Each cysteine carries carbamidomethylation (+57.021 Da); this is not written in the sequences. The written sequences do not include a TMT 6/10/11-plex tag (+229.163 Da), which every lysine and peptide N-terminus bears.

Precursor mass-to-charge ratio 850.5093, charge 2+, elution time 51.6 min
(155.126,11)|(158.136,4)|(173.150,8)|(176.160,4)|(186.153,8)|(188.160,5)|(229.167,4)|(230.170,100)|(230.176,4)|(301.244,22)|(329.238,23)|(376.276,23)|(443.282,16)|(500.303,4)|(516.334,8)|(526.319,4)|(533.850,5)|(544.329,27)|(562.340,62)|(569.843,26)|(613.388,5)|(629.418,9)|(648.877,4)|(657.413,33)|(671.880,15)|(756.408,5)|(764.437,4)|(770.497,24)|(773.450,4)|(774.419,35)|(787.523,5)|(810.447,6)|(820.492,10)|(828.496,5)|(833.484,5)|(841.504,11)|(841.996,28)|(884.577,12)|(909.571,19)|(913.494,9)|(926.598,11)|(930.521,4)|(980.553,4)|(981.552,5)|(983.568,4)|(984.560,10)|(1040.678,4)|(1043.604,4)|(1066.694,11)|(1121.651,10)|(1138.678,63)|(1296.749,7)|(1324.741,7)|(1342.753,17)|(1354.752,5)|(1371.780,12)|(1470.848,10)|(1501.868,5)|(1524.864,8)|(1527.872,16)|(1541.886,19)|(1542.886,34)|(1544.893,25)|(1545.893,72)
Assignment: VNTLIRPDGEK 0.99
PTMs: only the fixed ones
Calculated mass: 1699.0034 Da
Precursor error: +0.4 ppm
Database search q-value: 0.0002
Neutral mass: 1699.004 Da
Residues the ladder does not order: P7-D8, G9-E10
Peak labels:
| m/z | ion |
|---|---|
| 230.170 | tag ion |
| 301.244 | a(1) |
| 329.238 | b(1) |
| 376.276 | y(1) |
| 443.282 | b(2) |
| 516.334 | a(3) |
| 526.319 | b(3)-H2O |
| 544.329 | b(3) |
| 562.340 | y(3) |
| 569.843 | b(8)++ |
| 629.418 | a(4) |
| 657.413 | b(4) |
| 756.408 | y(5)-H2O |
| 770.497 | b(5) |
| 774.419 | y(5) |
| 841.504 | parent-H2O++ |
| 841.996 | parent-NH3++ |
| 909.571 | b(6)-NH3 |
| 913.494 | y(6)-NH3 |
| 926.598 | b(6) |
| 930.521 | y(6) |
| 1043.604 | y(7) |
| 1121.651 | b(8)-NH3 |
| 1138.678 | b(8) |
| 1296.749 | a(10) |
| 1324.741 | b(10) |
| 1354.752 | y(10)-NH3 |
| 1371.780 | y(10) |

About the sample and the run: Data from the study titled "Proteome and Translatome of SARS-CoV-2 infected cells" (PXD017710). Sampled organism(s): Homo sapiens. The proteins underwent trypsin digestion. Spectra were recorded on Q Exactive HF using HCD fragmentation.